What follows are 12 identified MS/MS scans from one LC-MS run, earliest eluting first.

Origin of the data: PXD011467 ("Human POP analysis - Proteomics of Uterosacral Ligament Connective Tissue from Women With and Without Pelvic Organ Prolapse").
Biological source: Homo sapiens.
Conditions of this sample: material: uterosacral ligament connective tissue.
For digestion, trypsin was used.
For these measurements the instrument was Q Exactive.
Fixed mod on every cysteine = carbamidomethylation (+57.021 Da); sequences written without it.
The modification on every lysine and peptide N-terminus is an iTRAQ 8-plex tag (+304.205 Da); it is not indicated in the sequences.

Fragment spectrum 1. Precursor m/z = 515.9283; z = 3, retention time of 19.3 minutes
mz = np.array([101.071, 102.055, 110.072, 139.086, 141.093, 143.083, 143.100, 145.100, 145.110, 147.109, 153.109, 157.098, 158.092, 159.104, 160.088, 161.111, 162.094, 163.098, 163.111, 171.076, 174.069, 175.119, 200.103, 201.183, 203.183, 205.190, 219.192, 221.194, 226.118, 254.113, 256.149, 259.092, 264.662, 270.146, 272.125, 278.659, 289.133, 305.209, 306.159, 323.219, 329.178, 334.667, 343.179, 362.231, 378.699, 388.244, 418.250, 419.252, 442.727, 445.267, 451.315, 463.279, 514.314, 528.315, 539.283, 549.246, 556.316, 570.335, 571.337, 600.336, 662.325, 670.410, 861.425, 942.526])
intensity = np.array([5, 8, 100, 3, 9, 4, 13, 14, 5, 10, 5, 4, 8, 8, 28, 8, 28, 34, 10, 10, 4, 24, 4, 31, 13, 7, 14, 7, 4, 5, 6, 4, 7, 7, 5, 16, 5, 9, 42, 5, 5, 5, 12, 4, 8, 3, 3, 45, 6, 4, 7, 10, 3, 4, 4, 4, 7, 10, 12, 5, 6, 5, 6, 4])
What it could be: {"NHEAQIQDMR": 0.99}
Error: -2.7 ppm
Bonds covered: 8 of 9
Source protein: Myosin-10 (MYH10, P35580)
What each peak is:
- Q immonium, 101.071
- E immonium, 102.055
- H immonium, 110.072
- y1-NH3+, 158.092
- y1+, 175.119
- internal-AQ, 200.103
- b2-NH3++, 270.146
- b2++, 278.659
- y2-NH3+, 289.133
- whole tag, 305.209
- y2+, 306.159
- b3-NH3++, 334.667
- b3++, 343.179
- b4++, 378.699
- b1+, 419.252
- b5++, 442.727
- a2+, 528.315
- b2-NH3+, 539.283
- y4+, 549.246
- b2+, 556.316
- y5+, 662.325
- y7+, 861.425

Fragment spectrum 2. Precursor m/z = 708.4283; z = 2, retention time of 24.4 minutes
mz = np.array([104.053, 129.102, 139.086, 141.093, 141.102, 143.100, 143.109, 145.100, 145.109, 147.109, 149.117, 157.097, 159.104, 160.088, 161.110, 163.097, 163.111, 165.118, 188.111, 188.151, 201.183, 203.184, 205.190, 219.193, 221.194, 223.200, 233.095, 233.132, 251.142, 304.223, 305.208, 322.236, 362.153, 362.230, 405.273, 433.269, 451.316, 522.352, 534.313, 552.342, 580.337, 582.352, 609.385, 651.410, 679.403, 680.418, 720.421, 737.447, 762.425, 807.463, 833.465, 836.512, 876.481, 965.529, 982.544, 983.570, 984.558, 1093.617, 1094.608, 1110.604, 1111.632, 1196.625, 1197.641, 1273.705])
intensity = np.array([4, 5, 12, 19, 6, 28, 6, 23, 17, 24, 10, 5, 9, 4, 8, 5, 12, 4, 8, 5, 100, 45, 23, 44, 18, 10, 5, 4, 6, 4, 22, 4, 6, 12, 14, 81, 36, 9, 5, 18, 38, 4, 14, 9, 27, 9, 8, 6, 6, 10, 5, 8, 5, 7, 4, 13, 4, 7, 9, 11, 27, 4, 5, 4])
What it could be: {"QFVQSAK": 0.99}
Error: +1.9 ppm
Bonds covered: 6 of 6
Source protein: Talin-1 (TLN1, Q9Y490)
What each peak is:
- whole tag, 305.208
- a1+, 405.273
- b1+, 433.269
- y1+, 451.316
- y2+, 522.352
- a2+, 552.342
- b2+, 580.337
- y3+, 609.385
- a3+, 651.410
- b3+, 679.403
- y4-NH3+, 720.421
- y4+, 737.447
- b4+, 807.463
- y5+, 836.512
- b5-H2O+, 876.481
- b6+, 965.529
- y6+, 983.570

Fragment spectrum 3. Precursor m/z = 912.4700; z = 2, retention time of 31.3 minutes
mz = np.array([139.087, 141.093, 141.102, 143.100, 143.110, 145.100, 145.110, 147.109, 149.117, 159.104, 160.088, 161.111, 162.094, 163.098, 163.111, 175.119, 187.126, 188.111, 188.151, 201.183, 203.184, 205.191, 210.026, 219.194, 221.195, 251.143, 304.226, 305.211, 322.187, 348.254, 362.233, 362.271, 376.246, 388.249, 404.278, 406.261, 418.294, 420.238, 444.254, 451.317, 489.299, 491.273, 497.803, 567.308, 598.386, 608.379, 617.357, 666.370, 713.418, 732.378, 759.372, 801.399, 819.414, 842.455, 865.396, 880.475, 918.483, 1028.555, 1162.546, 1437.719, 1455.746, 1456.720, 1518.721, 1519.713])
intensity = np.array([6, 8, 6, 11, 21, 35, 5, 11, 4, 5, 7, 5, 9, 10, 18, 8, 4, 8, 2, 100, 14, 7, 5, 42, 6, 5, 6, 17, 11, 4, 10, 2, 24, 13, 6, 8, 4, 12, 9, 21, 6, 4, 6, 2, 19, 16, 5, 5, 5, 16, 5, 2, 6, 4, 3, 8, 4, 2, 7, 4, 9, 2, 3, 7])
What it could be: {"TM(+15.99)QDSVEDFK": 0.90}
Error: +1.2 ppm
Bonds covered: 6 of 9
Source protein: Keratin, type II cytoskeletal 4 (KRT4, P19013)
What each peak is:
- whole tag, 305.211
- b1+, 406.261
- y1+, 451.317
- b2-CH4SO+, 489.299
- y2+, 598.386
- b3-CH4SO+, 617.357
- y3+, 713.418
- b4-CH4SO+, 732.378
- b5-CH4SO+, 819.414
- y4+, 842.455
- b5-H2O+, 865.396
- b6-CH4SO+, 918.483
- y6+, 1028.555
- b8-CH4SO+, 1162.546

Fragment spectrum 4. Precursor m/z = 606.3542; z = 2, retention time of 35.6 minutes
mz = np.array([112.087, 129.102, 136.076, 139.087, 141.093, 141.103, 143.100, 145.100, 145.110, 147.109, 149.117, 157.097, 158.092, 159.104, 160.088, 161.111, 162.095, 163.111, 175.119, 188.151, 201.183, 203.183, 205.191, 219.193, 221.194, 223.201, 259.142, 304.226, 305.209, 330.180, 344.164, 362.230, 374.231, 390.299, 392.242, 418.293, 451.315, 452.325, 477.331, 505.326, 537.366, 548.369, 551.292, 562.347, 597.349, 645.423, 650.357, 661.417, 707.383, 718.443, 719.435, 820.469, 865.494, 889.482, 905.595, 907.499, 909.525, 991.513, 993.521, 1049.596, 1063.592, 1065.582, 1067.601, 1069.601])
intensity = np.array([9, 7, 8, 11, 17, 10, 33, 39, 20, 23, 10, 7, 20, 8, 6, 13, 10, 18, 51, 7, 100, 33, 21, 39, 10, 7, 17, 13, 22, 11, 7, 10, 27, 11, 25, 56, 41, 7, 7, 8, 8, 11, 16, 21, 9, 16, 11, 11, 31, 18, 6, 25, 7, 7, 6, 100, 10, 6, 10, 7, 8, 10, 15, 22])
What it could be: {"SLGVGFATR": 0.99}
Error: -3.2 ppm
Bonds covered: 7 of 8
Source protein: Fatty acid-binding protein, heart (FABP3, P05413)
What each peak is:
- R-NH3 immonium, 112.087
- y1-NH3+, 158.092
- y1+, 175.119
- y2-NH3+, 259.142
- whole tag, 305.209
- y3-NH3+, 330.180
- b1+, 392.242
- a2+, 477.331
- b2+, 505.326
- y5+, 551.292
- b3+, 562.347
- parent-H2O++, 597.349
- y6+, 650.357
- b4+, 661.417
- y7+, 707.383
- b5+, 718.443
- y8+, 820.469
- b6+, 865.494

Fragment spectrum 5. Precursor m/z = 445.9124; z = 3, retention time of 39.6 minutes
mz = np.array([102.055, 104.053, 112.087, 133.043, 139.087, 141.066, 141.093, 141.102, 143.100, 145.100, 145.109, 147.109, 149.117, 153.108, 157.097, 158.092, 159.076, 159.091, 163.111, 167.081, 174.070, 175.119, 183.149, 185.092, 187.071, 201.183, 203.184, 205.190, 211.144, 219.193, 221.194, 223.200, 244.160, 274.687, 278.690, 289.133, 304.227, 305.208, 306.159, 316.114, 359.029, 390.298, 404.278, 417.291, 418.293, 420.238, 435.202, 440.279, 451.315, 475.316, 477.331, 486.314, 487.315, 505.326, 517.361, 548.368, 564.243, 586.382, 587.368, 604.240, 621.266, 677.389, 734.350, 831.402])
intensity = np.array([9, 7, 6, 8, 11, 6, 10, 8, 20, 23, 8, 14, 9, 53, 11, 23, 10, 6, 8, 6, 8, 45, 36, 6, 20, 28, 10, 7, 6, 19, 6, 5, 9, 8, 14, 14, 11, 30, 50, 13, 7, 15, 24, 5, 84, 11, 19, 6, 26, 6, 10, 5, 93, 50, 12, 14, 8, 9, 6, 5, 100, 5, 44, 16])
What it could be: {"LSPLGEEMR": 0.99}
Error: -1.3 ppm
Bonds covered: 8 of 8
Source protein: Apolipoprotein A-I (APOA1, P02647)
What each peak is:
- E immonium, 102.055
- M immonium, 104.053
- R-NH3 immonium, 112.087
- internal-SP-CO, 157.097
- y1-NH3+, 158.092
- internal-GE-CO, 159.076
- internal-SP-H2O, 167.081
- y1+, 175.119
- internal-PL-CO, 183.149
- internal-SP, 185.092
- internal-GE, 187.071
- internal-PL, 211.144
- y2-NH3+, 289.133
- y2+, 306.159
- internal-GEE, 316.114
- a1+, 390.298
- b1+, 418.293
- y3+, 435.202
- a2+, 477.331
- b2-H2O+, 487.315
- b2+, 505.326
- y4+, 564.243
- y5-NH3+, 604.240
- y5+, 621.266
- y6+, 734.350
- y7+, 831.402

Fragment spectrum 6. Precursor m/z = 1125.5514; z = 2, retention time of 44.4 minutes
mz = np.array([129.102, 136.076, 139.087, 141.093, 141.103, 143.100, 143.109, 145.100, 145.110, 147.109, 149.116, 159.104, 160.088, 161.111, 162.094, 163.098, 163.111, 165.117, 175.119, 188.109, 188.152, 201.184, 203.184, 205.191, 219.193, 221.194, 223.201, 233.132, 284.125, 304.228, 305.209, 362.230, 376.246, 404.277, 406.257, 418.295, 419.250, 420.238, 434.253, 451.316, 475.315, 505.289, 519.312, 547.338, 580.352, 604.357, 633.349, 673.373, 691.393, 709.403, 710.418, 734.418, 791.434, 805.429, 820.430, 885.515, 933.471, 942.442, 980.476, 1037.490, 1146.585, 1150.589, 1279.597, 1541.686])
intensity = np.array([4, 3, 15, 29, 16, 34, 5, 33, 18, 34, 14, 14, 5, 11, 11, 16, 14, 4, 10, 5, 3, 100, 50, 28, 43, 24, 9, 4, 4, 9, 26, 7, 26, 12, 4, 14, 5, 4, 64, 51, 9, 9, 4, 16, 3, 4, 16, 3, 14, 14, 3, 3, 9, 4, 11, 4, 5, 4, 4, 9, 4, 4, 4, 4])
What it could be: {"ELGSECGIEFDEEK": 0.99}
Error: -4.5 ppm
Bonds covered: 12 of 13
Source protein: Dolichyl-diphosphooligosaccharide--protein glycosyltransferase 48 kDa subunit (DDOST, P39656)
What each peak is:
- whole tag, 305.209
- a1+, 406.257
- b1+, 434.253
- y1+, 451.316
- b2+, 547.338
- y2+, 580.352
- b3+, 604.357
- b4-H2O+, 673.373
- b4+, 691.393
- y3+, 709.403
- b5+, 820.430
- b6+, 980.476
- b7+, 1037.490
- b8+, 1150.589
- b9+, 1279.597
- b11+, 1541.686

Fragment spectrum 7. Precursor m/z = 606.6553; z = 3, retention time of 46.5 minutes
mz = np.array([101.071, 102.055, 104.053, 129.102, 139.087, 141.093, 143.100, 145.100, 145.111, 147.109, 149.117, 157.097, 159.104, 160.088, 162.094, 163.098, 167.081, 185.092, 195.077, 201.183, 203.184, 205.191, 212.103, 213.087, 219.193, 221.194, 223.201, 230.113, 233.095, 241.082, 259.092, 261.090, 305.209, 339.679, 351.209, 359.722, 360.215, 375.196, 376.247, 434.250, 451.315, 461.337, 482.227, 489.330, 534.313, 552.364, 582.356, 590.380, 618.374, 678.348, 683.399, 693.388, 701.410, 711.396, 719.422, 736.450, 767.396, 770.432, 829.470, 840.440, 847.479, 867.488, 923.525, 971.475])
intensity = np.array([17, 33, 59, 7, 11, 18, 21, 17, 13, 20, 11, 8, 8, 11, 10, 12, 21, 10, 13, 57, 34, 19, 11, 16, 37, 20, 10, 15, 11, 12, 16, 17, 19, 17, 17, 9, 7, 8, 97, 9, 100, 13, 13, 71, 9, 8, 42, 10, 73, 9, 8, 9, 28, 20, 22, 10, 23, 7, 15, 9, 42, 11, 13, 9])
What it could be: {"ALETQMEEMK": 0.99}
Error: -4.6 ppm
Bonds covered: 9 of 9
Source protein: Myosin-11 (MYH11, P35749)
What each peak is:
- Q immonium, 101.071
- E immonium, 102.055
- M immonium, 104.053
- internal-TQ-H2O, 212.103
- internal-TQ, 230.113
- internal-ME-CO, 233.095
- internal-EE-H2O, 241.082
- internal-EE, 259.092
- internal-ME, 261.090
- whole tag, 305.209
- b1+, 376.247
- y1+, 451.315
- a2+, 461.337
- b2+, 489.330
- y2+, 582.356
- a3+, 590.380
- b3+, 618.374
- y3-H2O+, 693.388
- b4-H2O+, 701.410
- y3+, 711.396
- b4+, 719.422
- b5-H2O+, 829.470
- y4+, 840.440
- b5+, 847.479
- y5+, 971.475

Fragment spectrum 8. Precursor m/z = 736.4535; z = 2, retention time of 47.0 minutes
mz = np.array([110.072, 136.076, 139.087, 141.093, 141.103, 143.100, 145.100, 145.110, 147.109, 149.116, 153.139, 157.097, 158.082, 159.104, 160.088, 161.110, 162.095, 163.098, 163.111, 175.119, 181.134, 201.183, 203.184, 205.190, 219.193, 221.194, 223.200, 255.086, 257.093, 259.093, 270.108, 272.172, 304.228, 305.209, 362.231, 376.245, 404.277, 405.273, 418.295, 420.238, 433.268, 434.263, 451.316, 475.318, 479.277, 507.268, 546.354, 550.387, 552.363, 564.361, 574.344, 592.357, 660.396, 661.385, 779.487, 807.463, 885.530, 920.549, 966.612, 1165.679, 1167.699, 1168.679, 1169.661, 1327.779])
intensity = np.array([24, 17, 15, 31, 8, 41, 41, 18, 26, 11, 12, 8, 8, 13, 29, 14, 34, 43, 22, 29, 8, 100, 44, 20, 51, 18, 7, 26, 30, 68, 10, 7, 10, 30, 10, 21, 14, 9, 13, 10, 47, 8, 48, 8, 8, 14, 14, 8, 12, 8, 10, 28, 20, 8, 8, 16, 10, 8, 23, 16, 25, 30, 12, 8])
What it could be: {"QLNFLTK": 0.90}
Error: -6.5 ppm
Bonds covered: 6 of 6
Source protein: Scaffold protein ILK (ILK, Q13418)
What each peak is:
- whole tag, 305.209
- a1+, 405.273
- b1+, 433.268
- y1+, 451.316
- b2+, 546.354
- y2+, 552.363
- b3+, 660.396
- b4+, 807.463
- b5+, 920.549

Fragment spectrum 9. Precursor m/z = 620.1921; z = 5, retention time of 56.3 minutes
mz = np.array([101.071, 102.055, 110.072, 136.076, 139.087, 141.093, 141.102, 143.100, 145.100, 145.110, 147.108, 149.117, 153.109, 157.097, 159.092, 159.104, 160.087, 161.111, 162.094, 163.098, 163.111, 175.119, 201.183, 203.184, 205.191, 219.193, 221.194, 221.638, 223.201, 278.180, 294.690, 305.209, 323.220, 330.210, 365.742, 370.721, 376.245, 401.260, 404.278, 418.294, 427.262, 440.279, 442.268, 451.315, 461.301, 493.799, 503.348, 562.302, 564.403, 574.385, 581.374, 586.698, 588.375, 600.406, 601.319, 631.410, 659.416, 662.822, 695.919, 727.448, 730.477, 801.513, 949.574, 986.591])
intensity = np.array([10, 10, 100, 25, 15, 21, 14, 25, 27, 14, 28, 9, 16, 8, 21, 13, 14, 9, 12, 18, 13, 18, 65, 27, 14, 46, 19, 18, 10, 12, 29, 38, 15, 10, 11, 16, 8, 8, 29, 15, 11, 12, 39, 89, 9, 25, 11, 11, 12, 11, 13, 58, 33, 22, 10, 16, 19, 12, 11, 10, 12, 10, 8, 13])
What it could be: {"HIVLKPPTIVTQVIEVNKR": 0.90}
Error: -2.4 ppm
Bonds covered: 7 of 18
Source protein: Collagen alpha-3(VI) chain (COL6A3, P12111)
What each peak is:
- Q immonium, 101.071
- E immonium, 102.055
- H immonium, 110.072
- y1+, 175.119
- b1++, 221.638
- b2++, 278.180
- whole tag, 305.209
- b1+, 442.268
- y7++, 581.374
- b5++, 600.406
- y9++, 695.919
- y5+, 949.574

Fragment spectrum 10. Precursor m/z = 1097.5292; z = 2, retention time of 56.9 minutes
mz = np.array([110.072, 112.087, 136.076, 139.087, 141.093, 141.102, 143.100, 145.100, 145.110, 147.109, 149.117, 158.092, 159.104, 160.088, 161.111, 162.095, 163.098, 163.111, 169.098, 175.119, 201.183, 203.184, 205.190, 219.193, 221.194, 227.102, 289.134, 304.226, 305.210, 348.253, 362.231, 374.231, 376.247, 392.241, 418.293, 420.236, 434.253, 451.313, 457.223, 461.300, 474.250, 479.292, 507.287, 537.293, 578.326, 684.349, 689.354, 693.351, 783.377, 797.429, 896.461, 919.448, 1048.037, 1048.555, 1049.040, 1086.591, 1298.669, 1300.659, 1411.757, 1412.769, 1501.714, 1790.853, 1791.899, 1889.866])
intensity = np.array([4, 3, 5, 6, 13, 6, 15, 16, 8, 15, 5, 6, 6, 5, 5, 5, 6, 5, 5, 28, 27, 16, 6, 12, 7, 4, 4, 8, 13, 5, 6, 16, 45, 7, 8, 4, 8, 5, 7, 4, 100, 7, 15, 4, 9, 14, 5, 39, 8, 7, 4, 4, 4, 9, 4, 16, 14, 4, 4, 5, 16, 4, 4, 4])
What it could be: {"AMADPEVQQIMSDPAMR": 0.90}
Error: -4.4 ppm
Bonds covered: 7 of 16
Source protein: Stress-induced-phosphoprotein 1 (STIP1, P31948)
What each peak is:
- R-NH3 immonium, 112.087
- internal-PA-CO, 141.102
- y1-NH3+, 158.092
- internal-PA, 169.098
- y1+, 175.119
- internal-PE, 227.102
- y2-NH3+, 289.134
- whole tag, 305.210
- a1+, 348.253
- b1+, 376.247
- y4-NH3+, 457.223
- y4+, 474.250
- a2+, 479.292
- b2+, 507.287
- b3+, 578.326
- b4+, 693.351
- b6+, 919.448
- y13+, 1501.714

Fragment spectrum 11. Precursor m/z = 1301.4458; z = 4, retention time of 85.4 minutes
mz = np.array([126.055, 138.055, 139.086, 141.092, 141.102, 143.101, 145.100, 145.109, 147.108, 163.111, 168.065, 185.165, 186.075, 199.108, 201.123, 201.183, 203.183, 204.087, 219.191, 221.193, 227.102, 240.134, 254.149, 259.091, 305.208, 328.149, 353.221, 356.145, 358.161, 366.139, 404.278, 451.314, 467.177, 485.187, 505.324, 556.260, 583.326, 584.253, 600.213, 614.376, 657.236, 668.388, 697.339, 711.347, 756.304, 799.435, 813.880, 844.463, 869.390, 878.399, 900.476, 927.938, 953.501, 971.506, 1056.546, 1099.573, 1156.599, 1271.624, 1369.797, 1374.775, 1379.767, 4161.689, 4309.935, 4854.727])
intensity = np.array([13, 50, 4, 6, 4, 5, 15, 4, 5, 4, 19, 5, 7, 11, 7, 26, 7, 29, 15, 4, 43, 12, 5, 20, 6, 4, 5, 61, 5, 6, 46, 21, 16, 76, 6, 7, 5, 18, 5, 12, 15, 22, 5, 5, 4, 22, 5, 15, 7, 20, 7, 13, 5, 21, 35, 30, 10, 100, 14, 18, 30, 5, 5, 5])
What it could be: {"VTYMTAQGDPEEEVIGTVMVPGSQNNLLLKPLLPDTEYK": 0.90}
Error: -2.1 ppm
Bonds covered: 15 of 38
Source protein: Collagen alpha-1(XIV) chain (COL14A1, Q05707)
What each peak is:
- internal-VPG, 254.149
- internal-PEE, 356.145
- internal-EEV, 358.161
- b1+, 404.278
- y1+, 451.314
- internal-PEEE, 485.187
- b2+, 505.324
- internal-PEEEV, 584.253
- y2+, 614.376
- b3+, 668.388
- internal-PEEEVI, 697.339
- b4+, 799.435
- y4+, 844.463
- b5+, 900.476
- b6-H2O+, 953.501
- b6+, 971.506
- y6+, 1056.546
- b7+, 1099.573
- b8+, 1156.599
- b9+, 1271.624
- y19++, 1374.775
- y9+, 1379.767

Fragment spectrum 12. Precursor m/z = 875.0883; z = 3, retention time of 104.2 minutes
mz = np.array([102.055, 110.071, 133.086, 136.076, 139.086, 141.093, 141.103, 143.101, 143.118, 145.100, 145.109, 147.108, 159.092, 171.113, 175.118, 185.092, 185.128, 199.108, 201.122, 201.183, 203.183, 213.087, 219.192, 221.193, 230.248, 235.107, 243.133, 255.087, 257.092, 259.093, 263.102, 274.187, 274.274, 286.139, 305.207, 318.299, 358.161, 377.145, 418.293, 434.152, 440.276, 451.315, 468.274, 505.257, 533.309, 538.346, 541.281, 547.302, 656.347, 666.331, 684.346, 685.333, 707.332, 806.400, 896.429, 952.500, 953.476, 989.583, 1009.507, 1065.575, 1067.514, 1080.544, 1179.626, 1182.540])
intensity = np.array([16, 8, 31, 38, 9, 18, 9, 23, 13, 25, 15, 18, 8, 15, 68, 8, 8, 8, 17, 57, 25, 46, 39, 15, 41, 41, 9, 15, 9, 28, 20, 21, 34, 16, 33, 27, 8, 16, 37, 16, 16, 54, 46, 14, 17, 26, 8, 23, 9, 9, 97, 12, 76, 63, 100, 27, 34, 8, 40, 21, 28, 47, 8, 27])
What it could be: {"YSEPDLAVDFDNFVCCLVR": 0.99}
Error: +1.1 ppm
Bonds covered: 14 of 18
Source protein: Calpain-1 catalytic subunit (CAPN1, P07384)
What each peak is:
- E immonium, 102.055
- Y immonium, 136.076
- internal-AV-CO, 143.118
- internal-AV, 171.113
- y1+, 175.118
- internal-PD-CO, 185.092
- internal-LA, 185.128
- internal-PD, 213.087
- internal-DF-CO, 235.107
- internal-DF, 263.102
- y2+, 274.187
- internal-AVD, 286.139
- internal-FDN, 377.145
- internal-CCL, 434.152
- a1+, 440.276
- b1+, 468.274
- y4+, 547.302
- a3+, 656.347
- b3-H2O+, 666.331
- b3+, 684.346
- y5+, 707.332
- y6+, 806.400
- b5+, 896.429
- y7+, 953.476
- b6+, 1009.507
- y8+, 1067.514
- b7+, 1080.544
- b8+, 1179.626
- y9+, 1182.540